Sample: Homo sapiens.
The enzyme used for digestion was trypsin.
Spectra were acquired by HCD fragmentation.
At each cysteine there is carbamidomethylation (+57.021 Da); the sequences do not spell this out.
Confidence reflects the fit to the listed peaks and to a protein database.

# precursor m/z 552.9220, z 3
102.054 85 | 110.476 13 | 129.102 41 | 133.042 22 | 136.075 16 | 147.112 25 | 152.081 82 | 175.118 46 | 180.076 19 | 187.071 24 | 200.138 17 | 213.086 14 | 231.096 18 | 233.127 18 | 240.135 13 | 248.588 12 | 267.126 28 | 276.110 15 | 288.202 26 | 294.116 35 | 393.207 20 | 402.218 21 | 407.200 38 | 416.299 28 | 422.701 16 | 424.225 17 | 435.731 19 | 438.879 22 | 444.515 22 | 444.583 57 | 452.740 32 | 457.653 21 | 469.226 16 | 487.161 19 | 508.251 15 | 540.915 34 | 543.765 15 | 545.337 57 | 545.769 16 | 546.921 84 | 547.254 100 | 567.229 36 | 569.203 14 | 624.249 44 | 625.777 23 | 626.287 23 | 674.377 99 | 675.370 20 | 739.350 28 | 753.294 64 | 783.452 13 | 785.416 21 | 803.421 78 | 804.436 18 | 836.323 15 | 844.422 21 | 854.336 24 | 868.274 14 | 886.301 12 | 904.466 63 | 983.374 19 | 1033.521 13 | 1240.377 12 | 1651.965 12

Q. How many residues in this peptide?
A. Residue count: 13.

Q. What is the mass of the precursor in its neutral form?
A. By the relation M = (m/z − 1.00728) × 3, M is 1655.744 Da.

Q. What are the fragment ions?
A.
p-NH3^3	547.254
y(5)	674.377
E immonium	102.054
p-H2O^3	546.921
a(1)	152.081
y(6)	803.421
b(6)	753.294
y(7)	904.466
y(4)	545.337
y(1)	175.118
b(5)	624.249
b(3)	407.200
b(4)	567.229
b(2)	294.116
y(7)^2	452.740
y(3)	416.299
y(12)^2	739.350
y(2)	288.202
GE internal	187.071
b(7)	854.336
y(10)^2	625.777
C(cam) immonium	133.042
y(6)-H2O	785.416
y(6)^2	402.218
y(6)-H2O^2	393.207
b(8)	983.374
b(1)	180.076
ET internal	231.096
y(3)-NH3^2	200.138
y(9)^2	545.769
b(2)-H2O	276.110
b(7)-H2O	836.323
y(8)-H2O^2	508.251
ET-H2O internal	213.086
y(8)	1033.521

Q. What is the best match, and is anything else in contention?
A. [Acetyl]-HNLCGETEEEKIR [0.99]

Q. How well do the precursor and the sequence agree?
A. The error is -7.9 ppm, given a calculated m/z of 552.9264.

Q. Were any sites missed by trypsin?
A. 1, C-terminal to K11.